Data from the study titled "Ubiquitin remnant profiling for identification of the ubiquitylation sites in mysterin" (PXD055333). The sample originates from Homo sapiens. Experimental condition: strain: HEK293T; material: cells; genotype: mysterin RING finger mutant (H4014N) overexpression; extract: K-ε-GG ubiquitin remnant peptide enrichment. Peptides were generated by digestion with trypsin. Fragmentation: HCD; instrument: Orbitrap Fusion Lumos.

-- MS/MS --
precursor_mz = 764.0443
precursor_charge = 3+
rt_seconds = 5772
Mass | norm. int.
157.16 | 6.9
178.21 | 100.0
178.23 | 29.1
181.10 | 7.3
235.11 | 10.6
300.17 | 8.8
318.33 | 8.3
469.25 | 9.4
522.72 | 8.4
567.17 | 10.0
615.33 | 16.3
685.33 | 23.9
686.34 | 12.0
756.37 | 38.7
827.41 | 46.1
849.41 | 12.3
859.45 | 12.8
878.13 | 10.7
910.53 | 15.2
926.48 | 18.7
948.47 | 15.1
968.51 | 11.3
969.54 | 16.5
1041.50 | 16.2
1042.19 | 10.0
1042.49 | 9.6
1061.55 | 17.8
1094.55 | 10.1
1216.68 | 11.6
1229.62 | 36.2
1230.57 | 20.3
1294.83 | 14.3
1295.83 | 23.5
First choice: AGYTDK[GG]VVIGMDVAASEFFR
Confidence: fairly high
Molecular formula: C102H156N26O32S
Calculated monoisotopic mass: 2289.1100 Da
Explained intensity: 32%
Backbone bonds with an ion: 9 of 19
Marked peaks: y3 at 469.25; y5 at 685.33; y6 at 756.37; y7 at 827.41; b7 at 849.41; y8 at 926.48; b8 at 948.47; y9 at 1041.50; b9 at 1061.55